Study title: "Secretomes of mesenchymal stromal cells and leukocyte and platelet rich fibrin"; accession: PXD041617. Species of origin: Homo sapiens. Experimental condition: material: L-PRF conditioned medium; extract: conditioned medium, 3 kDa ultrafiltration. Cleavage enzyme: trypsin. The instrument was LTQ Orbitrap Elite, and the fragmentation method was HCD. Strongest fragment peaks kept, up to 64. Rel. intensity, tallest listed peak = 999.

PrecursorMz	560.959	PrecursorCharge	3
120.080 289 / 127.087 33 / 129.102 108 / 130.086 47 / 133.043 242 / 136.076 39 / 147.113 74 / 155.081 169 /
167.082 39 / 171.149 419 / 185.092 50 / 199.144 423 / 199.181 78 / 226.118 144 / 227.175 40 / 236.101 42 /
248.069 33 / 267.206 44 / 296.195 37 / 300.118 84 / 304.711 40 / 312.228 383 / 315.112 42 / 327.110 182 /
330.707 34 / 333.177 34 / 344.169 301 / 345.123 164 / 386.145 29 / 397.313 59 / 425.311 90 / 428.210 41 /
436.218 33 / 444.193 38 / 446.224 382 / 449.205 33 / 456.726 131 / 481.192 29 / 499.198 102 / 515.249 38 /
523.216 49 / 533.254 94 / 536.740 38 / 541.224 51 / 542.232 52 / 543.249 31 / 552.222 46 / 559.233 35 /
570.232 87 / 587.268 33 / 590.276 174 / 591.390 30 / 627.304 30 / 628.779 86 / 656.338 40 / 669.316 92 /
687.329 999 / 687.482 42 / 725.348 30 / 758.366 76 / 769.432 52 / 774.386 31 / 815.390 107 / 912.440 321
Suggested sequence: VVLLPSC(cam)PGAPGSP(ox)GEK, probability 90%
PTMs: carbamidomethylation on C7 and oxidation on P14
Formula: C73H121N19O24S
Calculated mass: 1679.8553 Da
Backbone bonds with an ion: 13 of 16
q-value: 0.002
Protein: Ficolin-3 (FCN3, O75636)
Location: 40-56
Organism: Homo sapiens
Neutral mass: 1679.855 Da
Assigned peaks:
* 687.329 = y7+
* 199.144 = b2+
* 171.149 = a2+
* 312.228 = b3+
* 446.224 = y4+
* 912.440 = y10+
* 344.169 = y7++
* 133.043 = Imm-C(cam)
* 327.110 = PSC(cam)-H2O internal
* 590.276 = y6+
* 155.081 = PG internal
* 345.123 = PSC(cam) internal
* 226.118 = PGA internal
* 456.726 = y10++
* 129.102 = y1-H2O+
* 815.390 = y9+
* 499.198 = PSC(cam)PG internal
* 533.254 = y5+
* 669.316 = y7-H2O+
* 425.311 = b4+
* 570.232 = PSC(cam)PGA internal
* 628.779 = y13++
* 300.118 = P(ox)GE internal
* 199.181 = LL-CO internal
* 758.366 = y8+
* 147.113 = y1+
* 397.313 = a4+
* 769.432 = b7+
* 541.224 = PGSP(ox)GE internal
* 185.092 = PS internal
* 130.086 = y1-NH3+
* 315.112 = C(cam)PG internal
* 428.210 = y4-H2O+
* 227.175 = LL internal
* 167.082 = PS-H2O internal
* 515.249 = y5-H2O+
* 536.740 = y11++
* 333.177 = y3+
* 248.069 = SC(cam) internal
* 127.087 = PG-CO internal
* 591.390 = b6-H2O+